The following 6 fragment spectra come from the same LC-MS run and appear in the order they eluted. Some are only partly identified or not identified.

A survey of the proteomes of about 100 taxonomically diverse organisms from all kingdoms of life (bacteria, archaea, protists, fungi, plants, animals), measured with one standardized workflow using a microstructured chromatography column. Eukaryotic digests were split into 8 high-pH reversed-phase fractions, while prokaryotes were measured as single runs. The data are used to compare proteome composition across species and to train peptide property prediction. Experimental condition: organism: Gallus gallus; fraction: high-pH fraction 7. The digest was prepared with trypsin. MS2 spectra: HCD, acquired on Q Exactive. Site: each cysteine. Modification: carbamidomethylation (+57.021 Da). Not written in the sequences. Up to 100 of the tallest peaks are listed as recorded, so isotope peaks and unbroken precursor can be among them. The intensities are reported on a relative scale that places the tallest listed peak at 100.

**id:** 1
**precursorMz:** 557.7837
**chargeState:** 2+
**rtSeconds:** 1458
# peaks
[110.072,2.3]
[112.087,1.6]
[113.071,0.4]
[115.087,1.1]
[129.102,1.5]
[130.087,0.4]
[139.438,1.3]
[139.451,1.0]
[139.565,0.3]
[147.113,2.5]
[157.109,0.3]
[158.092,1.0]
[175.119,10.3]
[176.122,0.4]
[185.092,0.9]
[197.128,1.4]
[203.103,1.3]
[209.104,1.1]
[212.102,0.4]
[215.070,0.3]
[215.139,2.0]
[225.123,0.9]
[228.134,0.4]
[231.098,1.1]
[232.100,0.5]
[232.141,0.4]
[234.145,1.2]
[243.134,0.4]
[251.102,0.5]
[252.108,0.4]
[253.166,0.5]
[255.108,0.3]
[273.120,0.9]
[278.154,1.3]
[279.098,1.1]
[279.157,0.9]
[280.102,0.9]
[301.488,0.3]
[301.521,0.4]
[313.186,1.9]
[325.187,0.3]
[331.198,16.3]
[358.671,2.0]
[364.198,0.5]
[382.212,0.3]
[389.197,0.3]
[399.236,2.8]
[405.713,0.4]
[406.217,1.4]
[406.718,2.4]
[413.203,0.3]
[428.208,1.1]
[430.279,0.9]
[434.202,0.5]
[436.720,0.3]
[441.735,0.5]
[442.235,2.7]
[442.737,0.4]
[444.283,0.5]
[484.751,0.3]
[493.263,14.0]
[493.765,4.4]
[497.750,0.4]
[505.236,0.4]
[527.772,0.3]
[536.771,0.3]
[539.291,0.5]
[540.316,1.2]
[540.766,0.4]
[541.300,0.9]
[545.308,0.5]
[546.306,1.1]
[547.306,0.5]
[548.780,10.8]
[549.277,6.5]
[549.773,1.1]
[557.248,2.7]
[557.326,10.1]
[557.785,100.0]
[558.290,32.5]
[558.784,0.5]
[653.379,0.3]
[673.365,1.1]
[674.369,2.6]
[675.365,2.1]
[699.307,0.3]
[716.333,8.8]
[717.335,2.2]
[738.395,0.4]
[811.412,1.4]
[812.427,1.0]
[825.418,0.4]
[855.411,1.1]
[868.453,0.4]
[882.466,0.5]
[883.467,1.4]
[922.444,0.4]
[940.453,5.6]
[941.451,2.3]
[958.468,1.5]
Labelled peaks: none
Sequences that fit: unidentified

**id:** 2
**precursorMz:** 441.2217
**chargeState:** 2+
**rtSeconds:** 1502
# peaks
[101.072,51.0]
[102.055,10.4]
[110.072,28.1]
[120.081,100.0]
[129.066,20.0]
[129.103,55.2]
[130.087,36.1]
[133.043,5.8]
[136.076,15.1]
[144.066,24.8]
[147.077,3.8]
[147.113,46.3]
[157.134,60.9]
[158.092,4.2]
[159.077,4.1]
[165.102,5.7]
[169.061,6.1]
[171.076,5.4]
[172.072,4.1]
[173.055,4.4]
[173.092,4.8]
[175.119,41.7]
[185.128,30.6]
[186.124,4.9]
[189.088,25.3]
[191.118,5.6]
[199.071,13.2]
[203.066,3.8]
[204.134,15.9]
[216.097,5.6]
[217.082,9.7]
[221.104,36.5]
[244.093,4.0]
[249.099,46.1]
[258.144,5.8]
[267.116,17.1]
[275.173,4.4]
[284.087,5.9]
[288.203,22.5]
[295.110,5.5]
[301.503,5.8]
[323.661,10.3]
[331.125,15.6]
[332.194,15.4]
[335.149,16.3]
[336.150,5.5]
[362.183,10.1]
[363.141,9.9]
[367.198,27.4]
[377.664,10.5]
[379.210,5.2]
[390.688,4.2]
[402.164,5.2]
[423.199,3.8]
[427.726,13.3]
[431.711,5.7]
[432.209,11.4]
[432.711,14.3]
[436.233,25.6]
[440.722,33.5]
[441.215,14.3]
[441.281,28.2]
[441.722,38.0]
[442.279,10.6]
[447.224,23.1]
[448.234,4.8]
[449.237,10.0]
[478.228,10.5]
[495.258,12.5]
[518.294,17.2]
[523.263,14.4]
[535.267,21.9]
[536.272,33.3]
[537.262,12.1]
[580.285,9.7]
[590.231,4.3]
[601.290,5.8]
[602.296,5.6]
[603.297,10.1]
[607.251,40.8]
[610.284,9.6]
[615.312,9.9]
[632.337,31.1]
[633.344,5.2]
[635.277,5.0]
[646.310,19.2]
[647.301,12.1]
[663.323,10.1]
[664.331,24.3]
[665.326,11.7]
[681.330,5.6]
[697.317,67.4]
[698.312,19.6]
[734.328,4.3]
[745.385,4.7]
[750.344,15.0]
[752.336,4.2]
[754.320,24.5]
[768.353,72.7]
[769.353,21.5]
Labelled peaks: [(147.113, "y1"), (204.134, "y2"), (367.198, "y3"), (495.258, "y4"), (610.284, "y5"), (697.317, "y6"), (768.353, "y7"), (185.128, "b2"), (129.103, "y1-H2O"), (130.087, "y1-NH3"), (186.124, "y2-H2O"), (478.228, "y4-NH3"), (750.344, "y7-H2O"), (157.134, "a2"), (432.711, "parent-NH3++"), (331.125, "int SDQ"), (402.164, "int ASDQ"), (101.072, "imm. Q"), (136.076, "imm. Y"), (769.353, "y7 isotope")]
Sequences that fit:
1) IASDQYGK: near certain, 99%
Calculated monoisotopic mass: 880.4290 Da
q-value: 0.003
Protein: DnaJ heat shock protein family (Hsp40) member C13 (DNAJC13, A0A8V0ZEQ5)
Organism: Gallus gallus

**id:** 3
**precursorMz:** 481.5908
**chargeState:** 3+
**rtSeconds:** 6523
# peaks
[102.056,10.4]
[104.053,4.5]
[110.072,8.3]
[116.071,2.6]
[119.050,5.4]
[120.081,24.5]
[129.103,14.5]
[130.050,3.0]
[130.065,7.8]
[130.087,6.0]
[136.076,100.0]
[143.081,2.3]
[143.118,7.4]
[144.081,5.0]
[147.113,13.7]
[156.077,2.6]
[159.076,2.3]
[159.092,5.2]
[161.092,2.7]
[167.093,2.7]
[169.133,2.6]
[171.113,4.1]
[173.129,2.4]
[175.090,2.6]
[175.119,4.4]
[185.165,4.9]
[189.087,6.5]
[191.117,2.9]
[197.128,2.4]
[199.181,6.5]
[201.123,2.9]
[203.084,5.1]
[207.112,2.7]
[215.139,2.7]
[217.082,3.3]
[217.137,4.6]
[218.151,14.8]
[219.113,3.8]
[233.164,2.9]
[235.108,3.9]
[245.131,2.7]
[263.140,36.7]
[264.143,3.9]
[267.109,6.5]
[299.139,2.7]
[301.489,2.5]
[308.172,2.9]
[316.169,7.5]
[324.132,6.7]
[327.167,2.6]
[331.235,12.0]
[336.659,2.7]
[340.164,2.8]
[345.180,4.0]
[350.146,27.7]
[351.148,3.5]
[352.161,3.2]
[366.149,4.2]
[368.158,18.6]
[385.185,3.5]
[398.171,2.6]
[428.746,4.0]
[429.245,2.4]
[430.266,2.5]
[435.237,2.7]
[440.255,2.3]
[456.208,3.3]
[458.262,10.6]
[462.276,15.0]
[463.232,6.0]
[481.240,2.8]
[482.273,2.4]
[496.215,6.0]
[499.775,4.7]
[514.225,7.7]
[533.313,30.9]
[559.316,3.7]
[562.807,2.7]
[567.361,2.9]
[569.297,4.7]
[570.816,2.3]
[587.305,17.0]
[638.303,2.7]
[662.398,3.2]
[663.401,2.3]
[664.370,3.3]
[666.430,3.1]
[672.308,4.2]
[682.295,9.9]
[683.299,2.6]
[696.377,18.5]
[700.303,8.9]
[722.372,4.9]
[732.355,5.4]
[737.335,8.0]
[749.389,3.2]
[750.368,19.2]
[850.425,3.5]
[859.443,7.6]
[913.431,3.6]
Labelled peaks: none
Sequences that fit: none found
Several fragments fit a peptide of similar m/z: KSEIEYYAMLAK [z=3] - y1 147.113, y2 218.151, y3 331.235, b3 345.180, b4 458.262, y4 462.276, y5 533.313, b5 587.305, y6 696.377, b6 750.368, y7 859.443, b7 913.431

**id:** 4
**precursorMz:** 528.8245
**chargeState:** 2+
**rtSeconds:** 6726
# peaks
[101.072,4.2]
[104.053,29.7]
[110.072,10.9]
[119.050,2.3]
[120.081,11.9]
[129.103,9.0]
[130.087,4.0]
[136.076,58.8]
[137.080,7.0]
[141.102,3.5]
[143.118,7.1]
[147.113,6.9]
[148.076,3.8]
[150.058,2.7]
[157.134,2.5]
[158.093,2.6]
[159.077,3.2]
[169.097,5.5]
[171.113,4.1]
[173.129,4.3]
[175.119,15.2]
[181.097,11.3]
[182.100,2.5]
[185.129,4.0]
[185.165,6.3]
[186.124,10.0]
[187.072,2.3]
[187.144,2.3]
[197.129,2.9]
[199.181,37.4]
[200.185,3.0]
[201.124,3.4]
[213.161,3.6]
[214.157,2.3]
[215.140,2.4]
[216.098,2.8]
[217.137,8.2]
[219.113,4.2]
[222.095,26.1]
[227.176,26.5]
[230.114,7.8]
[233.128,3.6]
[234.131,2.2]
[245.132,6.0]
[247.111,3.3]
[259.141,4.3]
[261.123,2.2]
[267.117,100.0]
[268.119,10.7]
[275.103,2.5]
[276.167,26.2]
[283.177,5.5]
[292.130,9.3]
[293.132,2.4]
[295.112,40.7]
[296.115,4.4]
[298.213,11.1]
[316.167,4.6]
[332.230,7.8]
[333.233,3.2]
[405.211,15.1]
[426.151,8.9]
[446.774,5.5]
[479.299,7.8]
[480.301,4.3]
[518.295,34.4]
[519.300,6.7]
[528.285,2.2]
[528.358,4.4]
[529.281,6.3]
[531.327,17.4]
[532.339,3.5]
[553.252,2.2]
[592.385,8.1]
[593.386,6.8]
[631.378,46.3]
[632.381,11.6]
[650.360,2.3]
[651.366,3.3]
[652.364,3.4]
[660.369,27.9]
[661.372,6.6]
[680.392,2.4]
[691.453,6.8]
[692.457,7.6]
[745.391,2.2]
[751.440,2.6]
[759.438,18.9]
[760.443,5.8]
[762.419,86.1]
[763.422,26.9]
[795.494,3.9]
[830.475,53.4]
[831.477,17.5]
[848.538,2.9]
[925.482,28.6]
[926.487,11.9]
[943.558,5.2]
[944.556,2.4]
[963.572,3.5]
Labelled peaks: [(175.119, "y1"), (531.327, "y5"), (660.369, "y6"), (759.438, "y7"), (830.475, "y8"), (943.558, "y9"), (227.176, "b2"), (298.213, "b3"), (158.093, "y1-NH3"), (652.364, "b7-H2O"), (751.440, "b8-H2O"), (199.181, "a2"), (200.185, "a2 isotope"), (661.372, "y6 isotope"), (760.443, "y7 isotope"), (831.477, "y8 isotope"), (944.556, "y9 isotope")]
Sequences that fit:
1) LLAVEGSVLR: very likely, 95%
Calculated monoisotopic mass: 1055.6339 Da
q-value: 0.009
Protein: Unconventional myosin-Ic (MYO1C, Q5ZLA6)
Organism: Gallus gallus
Probable second peptide in the scan: MYMLIETR [z=2] - y2 276.167, b2 295.112, y3 405.211, b3 426.151, y4 518.295, y5 631.378, y6 762.419, y7 925.482

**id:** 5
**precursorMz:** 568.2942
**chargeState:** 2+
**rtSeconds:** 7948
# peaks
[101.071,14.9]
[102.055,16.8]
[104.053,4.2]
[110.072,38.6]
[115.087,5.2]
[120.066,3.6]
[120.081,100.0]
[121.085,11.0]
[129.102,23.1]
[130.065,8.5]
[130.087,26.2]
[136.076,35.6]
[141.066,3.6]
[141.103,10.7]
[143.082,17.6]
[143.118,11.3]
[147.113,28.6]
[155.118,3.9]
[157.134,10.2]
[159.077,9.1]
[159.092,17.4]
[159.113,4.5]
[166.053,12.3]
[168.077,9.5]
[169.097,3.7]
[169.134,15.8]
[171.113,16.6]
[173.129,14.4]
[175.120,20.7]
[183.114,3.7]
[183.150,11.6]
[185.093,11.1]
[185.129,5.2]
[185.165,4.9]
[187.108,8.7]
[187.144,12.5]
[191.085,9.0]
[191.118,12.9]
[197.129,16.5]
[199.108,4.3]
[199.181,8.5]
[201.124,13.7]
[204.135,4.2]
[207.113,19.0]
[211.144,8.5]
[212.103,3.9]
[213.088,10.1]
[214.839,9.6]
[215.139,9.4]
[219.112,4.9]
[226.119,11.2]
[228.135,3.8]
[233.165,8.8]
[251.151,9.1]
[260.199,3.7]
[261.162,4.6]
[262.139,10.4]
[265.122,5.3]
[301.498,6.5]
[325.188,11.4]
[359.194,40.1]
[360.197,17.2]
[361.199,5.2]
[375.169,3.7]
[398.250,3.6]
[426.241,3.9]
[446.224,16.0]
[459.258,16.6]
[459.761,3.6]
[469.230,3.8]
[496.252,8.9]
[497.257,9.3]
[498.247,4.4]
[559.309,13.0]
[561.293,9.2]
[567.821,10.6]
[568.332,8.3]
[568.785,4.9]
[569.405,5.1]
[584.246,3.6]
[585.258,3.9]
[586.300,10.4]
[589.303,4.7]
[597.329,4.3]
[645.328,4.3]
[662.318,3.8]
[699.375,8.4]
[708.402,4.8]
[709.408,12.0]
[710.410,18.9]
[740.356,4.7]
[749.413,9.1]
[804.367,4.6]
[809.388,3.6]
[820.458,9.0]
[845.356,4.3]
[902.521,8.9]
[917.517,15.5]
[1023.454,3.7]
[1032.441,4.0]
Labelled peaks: none
Sequences that fit: no reliable match

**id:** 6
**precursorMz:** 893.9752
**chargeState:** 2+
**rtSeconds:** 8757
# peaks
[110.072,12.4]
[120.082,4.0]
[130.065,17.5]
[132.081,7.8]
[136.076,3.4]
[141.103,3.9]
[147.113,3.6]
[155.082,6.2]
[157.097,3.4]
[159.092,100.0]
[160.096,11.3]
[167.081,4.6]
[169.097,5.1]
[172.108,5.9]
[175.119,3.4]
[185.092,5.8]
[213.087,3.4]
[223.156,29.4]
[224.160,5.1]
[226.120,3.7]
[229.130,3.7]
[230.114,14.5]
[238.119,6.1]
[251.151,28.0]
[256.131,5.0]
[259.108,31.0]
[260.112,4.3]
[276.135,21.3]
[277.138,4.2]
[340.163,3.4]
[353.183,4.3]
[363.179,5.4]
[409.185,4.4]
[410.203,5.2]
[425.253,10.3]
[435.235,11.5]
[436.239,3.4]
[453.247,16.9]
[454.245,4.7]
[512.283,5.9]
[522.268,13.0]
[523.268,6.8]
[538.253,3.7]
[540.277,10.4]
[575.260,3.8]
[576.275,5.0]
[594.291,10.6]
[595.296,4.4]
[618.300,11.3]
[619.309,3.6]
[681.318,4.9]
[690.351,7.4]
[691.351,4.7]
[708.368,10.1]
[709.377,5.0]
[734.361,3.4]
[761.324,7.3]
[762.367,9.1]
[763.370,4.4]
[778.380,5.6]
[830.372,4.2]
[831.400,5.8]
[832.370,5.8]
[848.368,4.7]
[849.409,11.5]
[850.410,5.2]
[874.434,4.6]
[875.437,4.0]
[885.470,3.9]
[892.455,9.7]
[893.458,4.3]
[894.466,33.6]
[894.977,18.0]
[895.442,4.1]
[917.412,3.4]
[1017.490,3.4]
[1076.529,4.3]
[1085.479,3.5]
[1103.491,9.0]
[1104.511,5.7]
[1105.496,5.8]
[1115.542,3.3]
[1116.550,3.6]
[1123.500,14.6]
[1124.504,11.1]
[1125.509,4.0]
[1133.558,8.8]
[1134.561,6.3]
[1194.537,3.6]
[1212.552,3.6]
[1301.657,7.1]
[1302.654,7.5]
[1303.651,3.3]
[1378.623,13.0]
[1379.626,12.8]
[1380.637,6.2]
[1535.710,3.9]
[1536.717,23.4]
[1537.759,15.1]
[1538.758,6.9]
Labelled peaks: none
Sequences that fit: no peptide assigned